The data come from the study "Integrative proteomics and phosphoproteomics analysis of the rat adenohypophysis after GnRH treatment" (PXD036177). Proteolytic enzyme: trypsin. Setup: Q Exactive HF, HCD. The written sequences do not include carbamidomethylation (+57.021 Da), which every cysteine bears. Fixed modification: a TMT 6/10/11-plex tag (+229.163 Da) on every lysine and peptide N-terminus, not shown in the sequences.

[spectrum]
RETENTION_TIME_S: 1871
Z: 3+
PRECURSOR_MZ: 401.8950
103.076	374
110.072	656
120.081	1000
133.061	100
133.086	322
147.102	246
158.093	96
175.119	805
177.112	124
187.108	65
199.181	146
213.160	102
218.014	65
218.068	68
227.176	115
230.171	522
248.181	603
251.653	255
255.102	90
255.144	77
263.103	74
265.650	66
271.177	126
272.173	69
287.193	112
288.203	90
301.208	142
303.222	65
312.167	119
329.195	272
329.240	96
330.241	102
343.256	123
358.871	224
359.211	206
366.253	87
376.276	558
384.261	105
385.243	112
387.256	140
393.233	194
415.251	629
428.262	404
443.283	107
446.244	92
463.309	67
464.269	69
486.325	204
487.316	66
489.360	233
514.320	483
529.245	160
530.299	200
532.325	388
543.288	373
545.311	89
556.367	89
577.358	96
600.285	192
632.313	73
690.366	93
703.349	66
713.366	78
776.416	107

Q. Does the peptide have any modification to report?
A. No.

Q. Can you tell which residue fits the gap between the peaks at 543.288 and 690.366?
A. Observed difference: 147.078. Matching residue: phenylalanine (F). Residue mass: 147.068.

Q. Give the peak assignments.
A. y1 (175.119) | y2 (272.173) | y3 (329.195) | y4 (428.262) | y5 (543.288) | y6 (690.366) | b1 (287.193) | b2 (415.251) | b3 (514.320) | b5 (776.416) | y1-NH3 (158.093) | y2-NH3 (255.144) | y3-NH3 (312.167) | a2 (387.256) | a3 (486.325) | F immonium (120.081) | whole tag (230.171)

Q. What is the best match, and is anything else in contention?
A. GQVFDVGPR
Posterior probability: 99%

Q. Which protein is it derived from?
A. Mitogen-activated protein kinase 1 (Mapk1, P63086), residues 14 to 22.

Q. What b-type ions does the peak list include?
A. b1, b2, b3 and b5.